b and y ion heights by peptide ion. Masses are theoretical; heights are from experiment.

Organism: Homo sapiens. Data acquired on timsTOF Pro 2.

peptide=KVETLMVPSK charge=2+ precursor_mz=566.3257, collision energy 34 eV
234.145 22% <y2>
331.198 100% <y3>
357.213 18% <b3>
430.266 83% <y4>
458.261 24% <b4>
561.307 17% <y5>
571.345 49% <b5>
674.391 30% <y6>
702.385 35% <b6>
775.438 28% <y7>
801.454 57% <b7>
904.481 45% <y8>
985.539 18% <b9>
1003.549 27% <y9>

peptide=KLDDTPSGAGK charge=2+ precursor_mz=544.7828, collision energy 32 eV
419.225 40% <y5>
472.240 100% <b4>
516.278 55% <y6>
732.352 62% <y8>
757.373 63% <b7>
814.394 58% <b8>
847.379 50% <y9>
885.431 75% <b9>
942.453 59% <b10>
960.463 56% <y10>

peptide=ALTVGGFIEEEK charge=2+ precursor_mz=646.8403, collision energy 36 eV
286.176 87% <b3>
534.241 65% <y4>
647.325 100% <y5>
794.393 86% <y6>
851.415 69% <y7>
908.436 86% <y8>
1007.504 75% <y9>
1108.552 59% <y10>

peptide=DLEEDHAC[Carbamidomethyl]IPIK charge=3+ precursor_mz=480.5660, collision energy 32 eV
229.118 25% <b2>
260.197 27% <y2>
357.250 100% <y3>
419.734 26% <y7²⁺>
470.334 23% <y4>
606.290 27% <y10²⁺>
630.364 24% <y5>
701.401 13% <y6>
739.289 3% <b6>
810.326 17% <b7>
838.460 13% <y7>
953.487 10% <y8>
970.357 11% <b8>
1083.441 7% <b9>

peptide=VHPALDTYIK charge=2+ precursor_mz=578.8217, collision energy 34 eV
237.135 94% <b2>
423.260 44% <y3>
524.308 62% <y4>
633.336 55% <b6>
639.335 31% <y5>
734.383 100% <b7>
752.419 69% <y6>
823.456 27% <y7>
897.446 24% <b8>
920.509 94% <y8>

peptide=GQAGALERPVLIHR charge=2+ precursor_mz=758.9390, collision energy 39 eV
425.262 89% <y3>
538.346 36% <y4>
734.467 100% <y6>
783.411 71% <b8>
1342.759 45% <b13>

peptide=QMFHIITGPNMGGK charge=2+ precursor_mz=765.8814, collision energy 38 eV
260.106 52% <b2>
506.239 53% <y5>
544.234 49% <b4>
657.318 37% <b5>
660.313 52% <y7>
761.361 94% <y8>
770.402 68% <b6>
871.449 100% <b7>
874.445 42% <y9>
987.529 81% <y10>
1124.588 26% <y11>
1271.656 38% <y12>

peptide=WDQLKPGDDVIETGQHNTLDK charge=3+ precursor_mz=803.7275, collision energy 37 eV
302.114 45% <b2>
375.224 91% <y3>
428.220 66% <y7²⁺>
456.730 65% <y8²⁺>
507.254 100% <y9²⁺>
543.256 88% <b4>
590.314 79% <y5>
628.318 82% <y11²⁺>
634.320 10% <b11²⁺>
727.373 28% <y6>
735.365 55% <y13²⁺>
855.432 26% <y7>
869.916 45% <y16²⁺>
933.963 80% <y17²⁺>
1112.048 79% <y20²⁺>
1142.544 45% <y10>

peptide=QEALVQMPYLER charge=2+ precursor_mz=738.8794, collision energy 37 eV
329.146 100% <b3>
541.298 74% <b5>
936.461 68% <y7>
1035.529 66% <y8>
1148.613 14% <y9>

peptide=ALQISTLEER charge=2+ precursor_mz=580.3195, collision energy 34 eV
304.162 54% <y2>
313.187 73% <b3>
433.204 100% <y3>
647.336 38% <y5>
734.368 78% <y6>
847.452 46% <y7>
975.511 72% <y8>

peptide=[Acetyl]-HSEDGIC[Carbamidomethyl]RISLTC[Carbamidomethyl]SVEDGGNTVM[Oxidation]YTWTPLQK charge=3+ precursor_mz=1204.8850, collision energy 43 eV
586.356 100% <y5>
692.352 10% <y11²⁺>
749.374 61% <y12²⁺>
1115.479 51% <b20²⁺>
1197.532 94% <b10>
1383.698 51% <y11>
1386.670 38% <y24²⁺>

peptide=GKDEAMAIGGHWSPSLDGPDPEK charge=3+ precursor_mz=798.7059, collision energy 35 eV
373.208 100% <y3>
534.251 66% <b11²⁺>
627.290 82% <b12²⁺>
632.271 47% <b6>
670.806 67% <b13²⁺>
757.336 58% <y7>
870.420 56% <y8>
876.904 43% <b17²⁺>
881.923 8% <y17²⁺>
947.444 53% <y18²⁺>
1047.484 65% <y20²⁺>
1054.505 48% <y10>
1104.997 61% <y21²⁺>
1141.537 45% <y11>
1340.605 45% <b13>

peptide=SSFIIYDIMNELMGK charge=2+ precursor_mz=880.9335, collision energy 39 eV
435.224 29% <b4>
548.308 59% <b5>
577.301 100% <y5>
691.344 30% <y6>
711.371 34% <b6>
822.385 48% <y7>
1213.559 27% <y10>